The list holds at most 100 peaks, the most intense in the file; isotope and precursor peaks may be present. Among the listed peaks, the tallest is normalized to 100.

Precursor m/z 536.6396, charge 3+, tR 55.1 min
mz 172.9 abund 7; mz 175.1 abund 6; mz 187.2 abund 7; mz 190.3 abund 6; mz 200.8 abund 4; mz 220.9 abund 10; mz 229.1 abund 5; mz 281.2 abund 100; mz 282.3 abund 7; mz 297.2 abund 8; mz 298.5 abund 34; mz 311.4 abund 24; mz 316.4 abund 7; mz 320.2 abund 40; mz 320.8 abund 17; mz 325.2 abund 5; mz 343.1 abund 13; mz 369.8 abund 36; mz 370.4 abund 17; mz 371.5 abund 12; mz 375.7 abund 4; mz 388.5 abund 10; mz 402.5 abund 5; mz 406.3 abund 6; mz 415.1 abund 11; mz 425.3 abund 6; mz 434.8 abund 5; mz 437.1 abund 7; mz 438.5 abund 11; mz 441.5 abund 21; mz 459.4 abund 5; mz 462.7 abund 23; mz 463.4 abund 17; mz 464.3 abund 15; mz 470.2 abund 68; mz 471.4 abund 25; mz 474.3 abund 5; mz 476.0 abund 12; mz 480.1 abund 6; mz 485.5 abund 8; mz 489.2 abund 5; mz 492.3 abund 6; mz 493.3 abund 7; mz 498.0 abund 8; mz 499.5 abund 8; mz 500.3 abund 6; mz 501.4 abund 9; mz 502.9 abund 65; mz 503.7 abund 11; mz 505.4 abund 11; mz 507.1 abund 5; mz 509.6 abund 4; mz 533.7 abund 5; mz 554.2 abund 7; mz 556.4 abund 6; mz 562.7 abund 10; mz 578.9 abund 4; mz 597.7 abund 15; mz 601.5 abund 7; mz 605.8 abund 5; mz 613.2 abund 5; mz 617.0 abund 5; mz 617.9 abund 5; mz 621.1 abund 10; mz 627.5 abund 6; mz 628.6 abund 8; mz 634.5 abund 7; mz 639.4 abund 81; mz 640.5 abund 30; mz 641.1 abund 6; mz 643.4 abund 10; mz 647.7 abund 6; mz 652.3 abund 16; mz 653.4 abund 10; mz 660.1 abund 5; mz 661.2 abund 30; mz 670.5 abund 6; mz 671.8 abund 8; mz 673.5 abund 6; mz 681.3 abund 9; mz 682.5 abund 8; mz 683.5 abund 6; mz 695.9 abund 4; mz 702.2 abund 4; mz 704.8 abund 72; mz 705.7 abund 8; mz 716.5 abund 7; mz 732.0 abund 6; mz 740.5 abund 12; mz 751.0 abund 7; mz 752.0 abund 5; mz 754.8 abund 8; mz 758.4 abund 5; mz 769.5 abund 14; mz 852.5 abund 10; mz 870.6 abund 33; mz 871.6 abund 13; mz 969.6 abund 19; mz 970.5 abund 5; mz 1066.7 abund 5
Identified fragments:
m/z 343.1: y3
m/z 639.4: y6
m/z 320.2: y6^2+
m/z 369.8: y7^2+
m/z 661.2: y12^2+
m/z 704.8: y13^2+
m/z 470.2: y13^3+
m/z 870.6: b8
m/z 969.6: b9
m/z 485.5: b9^2+
m/z 1066.7: b10
m/z 852.5: b8-18
m/z 640.5: y6 isotope
m/z 871.6: b8 isotope
m/z 970.5: b9 isotope
Proposed peptides: {"AESPVKEEVPAKPVK": "99%"}
Error: +2.5 ppm
Share of listed intensity explained: 34%
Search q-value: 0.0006
Source protein: Neurofilament medium polypeptide (NEFM, O77788)
Position in protein: 755-769
Neutral mass: 1606.897 Da
Residues the ladder does not order: A1-E2, P4-E8, A11-K12, P13-K15

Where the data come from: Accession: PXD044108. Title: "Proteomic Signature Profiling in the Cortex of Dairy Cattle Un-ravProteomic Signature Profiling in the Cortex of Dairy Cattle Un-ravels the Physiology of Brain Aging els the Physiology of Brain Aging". The sample was taken from Bos taurus. Sample details: material: brain cortex; health: healthy; treatment: aged (16-24 years). The peptides come from proteins digested with trypsin. Acquired on LTQ Orbitrap with CID. Expect fragment mass errors of up to 0.5 m/z.